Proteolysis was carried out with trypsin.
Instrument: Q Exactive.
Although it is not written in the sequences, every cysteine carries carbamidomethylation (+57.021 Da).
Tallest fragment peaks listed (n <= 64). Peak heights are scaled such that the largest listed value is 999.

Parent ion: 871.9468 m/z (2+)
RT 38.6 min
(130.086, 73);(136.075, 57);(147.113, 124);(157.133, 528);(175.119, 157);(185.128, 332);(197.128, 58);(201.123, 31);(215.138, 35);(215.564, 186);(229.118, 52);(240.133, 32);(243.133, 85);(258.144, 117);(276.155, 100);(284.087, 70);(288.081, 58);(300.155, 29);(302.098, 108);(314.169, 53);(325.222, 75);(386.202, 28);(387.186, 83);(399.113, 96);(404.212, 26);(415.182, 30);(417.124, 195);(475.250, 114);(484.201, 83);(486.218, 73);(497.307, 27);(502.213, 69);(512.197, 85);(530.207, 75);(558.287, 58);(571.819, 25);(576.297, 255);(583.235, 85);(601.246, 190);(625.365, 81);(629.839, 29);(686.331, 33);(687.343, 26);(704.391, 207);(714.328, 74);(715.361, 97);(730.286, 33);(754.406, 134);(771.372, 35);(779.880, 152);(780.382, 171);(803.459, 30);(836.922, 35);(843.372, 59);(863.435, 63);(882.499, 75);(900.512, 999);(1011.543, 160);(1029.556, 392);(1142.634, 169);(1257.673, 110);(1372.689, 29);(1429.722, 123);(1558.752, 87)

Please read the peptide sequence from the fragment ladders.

The precursor ion at m/z 871.9468 carries charge 2+, so its neutral mass is 1741.879 Da.

The y series goes from the C-terminus, and its starting value is water plus a proton (19.018):
y1 147.113: +128.095 = K
y2 276.155: +129.042 = E
y3 404.212: +128.057 = Q
y4 475.250: +71.038 = A
y5 576.297: +101.047 = T
y6 704.391: +128.094 = K
y7 803.459: +99.068 = V
y8 900.512: +97.053 = P
y9 1029.556: +129.044 = E
y10 1142.634: +113.078 = L/I
y11 1257.673: +115.039 = D
y12 1372.689: +115.016 = D
y13 1429.722: +57.033 = G
y14 1558.752: +129.030 = E
Subtracting the last y ion from MH+: 184.13 = a gap that could be A + L/I

From a start of one proton (1.007), the b ions read from the N-terminal end:
b2 185.128: +184.121 = a gap that could be A + L/I
b3 314.169: +129.041 = E
b5 486.218: +172.049 = a gap that could be D + G
b6 601.246: +115.028 = D
b7 714.328: +113.082 = L/I
b8 843.372: +129.044 = E

The steps fix <gap 184.121>EGDDLEPVKTAQEK, where a mass stands for residues that they leave open. Any L could be I.

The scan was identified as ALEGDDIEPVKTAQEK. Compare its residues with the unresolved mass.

184.121 = AL (calculated 184.121)
Calculated mass 1741.873 Da; observed 1741.879 Da.

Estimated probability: 99%
Fragment assignments: 147.113 y1, 276.155 y2, 404.212 y3, 475.250 y4, 576.297 y5, 704.391 y6, 803.459 y7, 900.512 y8, 1029.556 y9, 1142.634 y10, 571.819 y10^2, 1257.673 y11, 1372.689 y12, 1429.722 y13, 715.361 y13^2, 1558.752 y14, 779.880 y14^2, 185.128 b2, 314.169 b3, 486.218 b5, 601.246 b6, 714.328 b7, 843.372 b8, 130.086 y1-NH3, 258.144 y2-H2O, 386.202 y3-H2O, 387.186 y3-NH3, 558.287 y5-H2O, 882.499 y8-H2O, 1011.543 y9-H2O, 771.372 y14-NH3^2, 583.235 b6-H2O, 157.133 a2, 686.331 a7, 863.435 parent-NH3^2, 197.128 internal-PV, 201.123 internal-DI-CO, 215.138 internal-LE-CO, 229.118 internal-DI, 243.133 internal-LE, 284.087 internal-EGD-H2O, 288.081 internal-GDD, 300.155 internal-LEG, 302.098 internal-EGD, 325.222 internal-PVK, 415.182 internal-LEGD, 417.124 internal-EGDD, 497.307 internal-PVKTA, 625.365 internal-PVKTAQ, 780.382 y14^2+i